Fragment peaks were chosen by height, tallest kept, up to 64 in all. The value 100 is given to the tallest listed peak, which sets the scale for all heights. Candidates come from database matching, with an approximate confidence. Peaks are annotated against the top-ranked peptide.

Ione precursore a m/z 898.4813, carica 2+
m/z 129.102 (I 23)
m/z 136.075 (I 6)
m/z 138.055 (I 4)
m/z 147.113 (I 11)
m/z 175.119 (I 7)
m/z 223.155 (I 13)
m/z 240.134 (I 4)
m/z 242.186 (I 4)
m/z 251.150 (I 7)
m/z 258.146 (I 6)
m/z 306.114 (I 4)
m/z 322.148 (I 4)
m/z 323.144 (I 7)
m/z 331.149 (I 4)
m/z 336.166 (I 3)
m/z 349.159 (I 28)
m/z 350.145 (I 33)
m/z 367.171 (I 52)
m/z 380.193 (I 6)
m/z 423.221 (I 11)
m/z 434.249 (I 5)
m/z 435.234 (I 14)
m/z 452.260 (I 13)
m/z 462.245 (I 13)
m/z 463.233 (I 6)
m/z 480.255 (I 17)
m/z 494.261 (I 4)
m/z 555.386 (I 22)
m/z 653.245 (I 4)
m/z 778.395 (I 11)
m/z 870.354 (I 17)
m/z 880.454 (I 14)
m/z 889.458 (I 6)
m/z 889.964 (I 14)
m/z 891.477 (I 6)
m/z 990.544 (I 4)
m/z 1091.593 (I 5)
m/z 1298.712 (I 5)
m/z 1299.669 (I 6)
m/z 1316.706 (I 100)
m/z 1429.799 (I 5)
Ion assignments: y1 +K = 147.113, y7 = 778.395, y8 +I = 891.477, y9 +V = 990.544, y10 +T = 1091.593, y12 +PQ = 1316.706, y13 +I = 1429.799, b3 +QTH = 367.171, b4 +I = 480.255, y1-H2O = 129.102, y2-H2O = 258.146, y12-NH3 = 1299.669, b3-H2O = 349.159, b3-NH3 = 350.145, b4-H2O = 462.245, b4-NH3 = 463.233, a4 = 452.260, prec-NH3²⁺ = 889.964, int(HI-CO) = 223.155, int(HI) = 251.150
Best match: QTHIPQTVIQSSTVEK
ID confidence: 0.90
PTMs: none | Formula: C77H130N22O27 | Monoisotopic mass: 1794.9476 Da | Protein match: Beta-lactamase-related domain-containing protein (DPMN_111493, A0A9D4KDY5) | Order taken from the database: Q1-H3, P5-Q6, Q10-E15

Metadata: Taxon: Dreissena polymorpha. Peptides were generated by digestion with trypsin. Source instrument: Q Exactive.